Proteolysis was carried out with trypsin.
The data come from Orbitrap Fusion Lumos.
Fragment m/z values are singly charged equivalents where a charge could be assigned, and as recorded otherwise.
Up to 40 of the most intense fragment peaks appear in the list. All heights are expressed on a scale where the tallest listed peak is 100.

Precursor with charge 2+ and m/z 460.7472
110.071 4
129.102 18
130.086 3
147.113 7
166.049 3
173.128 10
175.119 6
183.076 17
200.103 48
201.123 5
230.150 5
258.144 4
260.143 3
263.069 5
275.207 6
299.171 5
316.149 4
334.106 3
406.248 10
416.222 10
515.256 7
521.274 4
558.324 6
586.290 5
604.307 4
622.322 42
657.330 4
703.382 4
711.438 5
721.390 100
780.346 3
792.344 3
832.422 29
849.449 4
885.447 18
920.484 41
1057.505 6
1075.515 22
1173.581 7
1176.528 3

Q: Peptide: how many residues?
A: 8 amino acid residues.

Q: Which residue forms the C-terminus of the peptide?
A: It is lysine (K).

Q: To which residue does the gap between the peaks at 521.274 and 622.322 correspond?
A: A gap of 101.048 fits threonine (T), residue mass 101.048.

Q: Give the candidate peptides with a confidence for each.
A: {"AQVTDMKK": "99%"}

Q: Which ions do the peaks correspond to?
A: 147.113 = y1, 275.207 = y2, 406.248 = y3, 521.274 = y4, 622.322 = y5, 721.390 = y6, 849.449 = y7, 200.103 = b2, 299.171 = b3, 129.102 = y1-18, 130.086 = y1-17, 604.307 = y5-18, 703.382 = y6-18, 832.422 = y7-17, 416.222 = y7-18^2, 183.076 = b2-17, 920.484 = precursor, 173.128 = int(VT-28), 201.123 = int(VT), 260.143 = int(MK), 316.149 = int(VTD)

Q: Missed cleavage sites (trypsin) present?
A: 1, namely after K7.

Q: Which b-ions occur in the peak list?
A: b2 and b3.

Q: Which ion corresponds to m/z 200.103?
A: m/z 200.103: b2, the first 2 residues (AQ), charge 1+.